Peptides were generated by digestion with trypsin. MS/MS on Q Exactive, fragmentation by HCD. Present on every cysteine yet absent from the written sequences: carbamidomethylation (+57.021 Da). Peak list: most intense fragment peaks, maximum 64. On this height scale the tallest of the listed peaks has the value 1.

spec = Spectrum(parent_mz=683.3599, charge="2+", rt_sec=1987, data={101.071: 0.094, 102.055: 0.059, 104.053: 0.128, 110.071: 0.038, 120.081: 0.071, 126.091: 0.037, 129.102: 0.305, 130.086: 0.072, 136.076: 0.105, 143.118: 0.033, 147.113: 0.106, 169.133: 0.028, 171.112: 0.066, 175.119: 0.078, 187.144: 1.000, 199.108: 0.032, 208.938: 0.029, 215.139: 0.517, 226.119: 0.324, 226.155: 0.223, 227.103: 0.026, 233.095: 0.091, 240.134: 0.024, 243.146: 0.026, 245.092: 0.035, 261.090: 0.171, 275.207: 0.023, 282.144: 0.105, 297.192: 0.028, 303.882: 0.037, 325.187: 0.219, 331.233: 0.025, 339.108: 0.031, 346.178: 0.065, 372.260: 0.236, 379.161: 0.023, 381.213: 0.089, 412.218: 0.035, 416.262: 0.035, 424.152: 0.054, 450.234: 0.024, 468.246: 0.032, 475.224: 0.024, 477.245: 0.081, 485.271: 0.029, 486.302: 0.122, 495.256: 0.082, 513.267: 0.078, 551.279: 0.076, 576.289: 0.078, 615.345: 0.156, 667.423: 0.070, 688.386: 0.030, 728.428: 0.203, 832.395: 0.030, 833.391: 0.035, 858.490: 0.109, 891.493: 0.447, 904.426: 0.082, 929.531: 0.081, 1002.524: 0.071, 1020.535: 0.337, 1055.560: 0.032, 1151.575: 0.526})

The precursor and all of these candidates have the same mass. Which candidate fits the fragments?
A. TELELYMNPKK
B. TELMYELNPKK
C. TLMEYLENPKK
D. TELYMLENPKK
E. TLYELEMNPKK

C (TLMEYLENPKK). Matched b and y ion counts: 4 for A, 7 for B, 13 for C, 6 for D and 7 for E.

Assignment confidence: very high
Assignments: 102.055 = Imm-E, 104.053 = Imm-M, 129.102 = y1-H2O, 130.086 = y1-NH3, 136.076 = Imm-Y, 147.113 = y1, 187.144 = a2, 215.139 = b2, 226.155 = int(PK), 233.095 = int(ME-CO), 261.090 = int(ME), 275.207 = y2, 346.178 = b3, 372.260 = y3, 424.152 = int(MEY), 475.224 = b4, 486.302 = y4, 576.289 = y9^2+, 615.345 = y5, 728.428 = y6, 891.493 = y7, 1002.524 = y8-H2O, 1020.535 = y8, 1151.575 = y9